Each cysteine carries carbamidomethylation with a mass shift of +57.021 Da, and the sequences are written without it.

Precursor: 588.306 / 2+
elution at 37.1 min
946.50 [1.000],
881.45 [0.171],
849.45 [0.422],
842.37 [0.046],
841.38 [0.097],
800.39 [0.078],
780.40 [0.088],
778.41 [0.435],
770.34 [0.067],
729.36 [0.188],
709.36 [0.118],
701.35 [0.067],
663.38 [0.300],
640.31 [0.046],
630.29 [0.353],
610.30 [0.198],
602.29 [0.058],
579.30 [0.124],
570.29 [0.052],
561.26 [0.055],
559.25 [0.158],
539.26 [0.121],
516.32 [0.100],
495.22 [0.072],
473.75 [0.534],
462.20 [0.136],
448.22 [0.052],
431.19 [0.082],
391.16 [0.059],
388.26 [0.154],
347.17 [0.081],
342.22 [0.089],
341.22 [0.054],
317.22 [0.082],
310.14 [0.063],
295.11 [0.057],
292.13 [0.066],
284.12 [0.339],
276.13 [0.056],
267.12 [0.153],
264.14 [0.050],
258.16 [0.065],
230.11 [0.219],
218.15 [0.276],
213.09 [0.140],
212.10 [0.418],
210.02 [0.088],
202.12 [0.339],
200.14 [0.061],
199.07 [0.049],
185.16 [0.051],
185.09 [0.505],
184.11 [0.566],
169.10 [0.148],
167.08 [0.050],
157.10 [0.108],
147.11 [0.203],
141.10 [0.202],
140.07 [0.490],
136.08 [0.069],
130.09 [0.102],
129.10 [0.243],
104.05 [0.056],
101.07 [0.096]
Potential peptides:
1. QTPADFQAVAK | 99%
Modified residues: none
Theoretical neutral mass: 1174.5982 Da
Backbone bonds with an ion: 9 of 10
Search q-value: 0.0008
Measured neutral mass: 1174.597 Da
Assigned peaks: 946.50 (y(9)) | 473.75 (y(9)(2+)) | 778.41 (y(7)) | 849.45 (y(8)) | 212.10 (b(2)-H2O) | 630.29 (int. PADFQA) | 284.12 (int. PAD) | 202.12 (a(2)) | 663.38 (y(6)) | 218.15 (y(2)) | 129.10 (y(1)-H2O) | 230.11 (b(2)) | 147.11 (y(1)) | 141.10 (int. PA-CO) | 559.25 (int. PADFQ) | 388.26 (y(4)) | 169.10 (int. PA) | 213.09 (b(2)-NH3) | 462.20 (int. ADFQ) | 579.30 (parent-H2O(2+)) | 130.09 (y(1)-NH3) | 516.32 (y(5)) | 841.38 (b(8)-H2O) | 101.07 (a(1)) | 317.22 (y(3)) | 431.19 (int. PADF) | 347.17 (int. FQA) | 495.22 (b(5)-H2O) | 770.34 (b(7)-H2O) | 310.14 (b(3)-NH3) | 200.14 (y(2)-H2O) | 391.16 (int. DFQ) | 276.13 (int. FQ) | 842.37 (b(8)-NH3)

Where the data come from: Cleaved with trypsin. Fragmentation: HCD; instrument: Q Exactive.